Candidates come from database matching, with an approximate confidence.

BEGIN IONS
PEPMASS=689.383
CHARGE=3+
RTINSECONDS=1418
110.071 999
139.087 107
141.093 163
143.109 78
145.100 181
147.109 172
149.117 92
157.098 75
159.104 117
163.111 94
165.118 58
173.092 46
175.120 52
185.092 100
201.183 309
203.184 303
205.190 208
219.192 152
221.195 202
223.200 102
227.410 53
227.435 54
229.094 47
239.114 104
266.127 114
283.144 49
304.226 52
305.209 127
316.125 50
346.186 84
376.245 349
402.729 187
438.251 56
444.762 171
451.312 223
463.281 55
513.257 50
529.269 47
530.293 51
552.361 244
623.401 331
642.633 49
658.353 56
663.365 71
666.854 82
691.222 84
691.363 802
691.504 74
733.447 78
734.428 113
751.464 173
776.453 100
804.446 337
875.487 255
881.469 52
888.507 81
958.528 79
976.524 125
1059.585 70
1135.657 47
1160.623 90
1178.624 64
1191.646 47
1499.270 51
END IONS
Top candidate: (itraq8)-ASGGNIATTTHQATK(itraq8)
Confidence in the match: almost certain
Close rivals: n/a
Calculated mass: 2065.1377 Da | Intensity explained: 58% | Bonds covered: 11 of 14 | Precursor neutral mass: 2065.127 Da
Peak annotations:
* 451.312 = y1
* 552.361 = y2
* 623.401 = y3
* 751.464 = y4
* 888.507 = y5
* 444.762 = y5(2+)
* 1191.646 = y8
* 376.245 = b1
* 463.281 = b2
* 691.363 = b5
* 804.446 = b6
* 875.487 = b7
* 976.524 = b8
* 1178.624 = b10
* 658.353 = b11(2+)
* 733.447 = y4-H2O
* 734.428 = y4-NH3
* 958.528 = b8-H2O
* 1059.585 = b9-H2O
* 1160.623 = b10-H2O
* 663.365 = a5
* 776.453 = a6
* 173.092 = int AT
* 239.114 = int TH
* 316.125 = int SGGN
* 110.071 = imm H
* 305.209 = whole tag

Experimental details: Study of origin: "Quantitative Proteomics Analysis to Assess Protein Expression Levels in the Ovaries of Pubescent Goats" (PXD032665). The sample was taken from Capra hircus. Conditions of this sample: strain: Anhui white goat; material: ovary; itraq mix: prepubertal and pubertal ovaries. Digestion was done with trypsin. Instrument | Q Exactive HF.